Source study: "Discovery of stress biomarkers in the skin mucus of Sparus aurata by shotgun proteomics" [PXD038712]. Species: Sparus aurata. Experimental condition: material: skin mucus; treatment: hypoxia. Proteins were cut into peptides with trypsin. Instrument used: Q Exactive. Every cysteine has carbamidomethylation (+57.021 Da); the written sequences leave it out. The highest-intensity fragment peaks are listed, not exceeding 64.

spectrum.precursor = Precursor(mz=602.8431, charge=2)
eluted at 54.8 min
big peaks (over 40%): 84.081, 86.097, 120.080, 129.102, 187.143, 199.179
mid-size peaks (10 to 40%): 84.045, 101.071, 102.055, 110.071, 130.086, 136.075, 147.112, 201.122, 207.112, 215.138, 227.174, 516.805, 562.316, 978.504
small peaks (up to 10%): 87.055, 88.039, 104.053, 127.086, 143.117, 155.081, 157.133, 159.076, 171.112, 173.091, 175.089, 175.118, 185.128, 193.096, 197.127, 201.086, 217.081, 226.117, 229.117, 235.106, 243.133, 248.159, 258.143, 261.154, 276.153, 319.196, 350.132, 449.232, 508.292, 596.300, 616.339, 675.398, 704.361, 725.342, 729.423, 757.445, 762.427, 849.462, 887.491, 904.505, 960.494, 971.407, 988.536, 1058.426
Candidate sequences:
  LIESSLGSVATK	confident
Modifications: none
Chemical formula: C52H93N13O19
Precursor error: +0.5 ppm
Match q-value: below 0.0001
Precursor neutral mass: 1203.672 Da
Fragment matches: 147.112 [y1]; 248.159 [y2]; 319.196 [y3]; 562.316 [y6]; 675.398 [y7]; 762.427 [y8]; 849.462 [y9]; 978.504 [y10]; 227.174 [b2]; 129.102 [y1-H2O]; 130.086 [y1-NH3]; 960.494 [y10-H2O]; 199.179 [a2]; 258.143 [int SLG]; 84.045 [imm(E-H2O)]; 84.081 [imm(K-NH3)]; 86.097 [imm(L/I)]; 102.055 [imm(E)]
Looks chimeric with: FSDMEFSNTK, 2+, precursor 603.26. Ions: 235.106 [b2]; 350.132 [b3]; 449.232 [y4]; 596.300 [y5]; 725.342 [y6]; 971.407 [y8]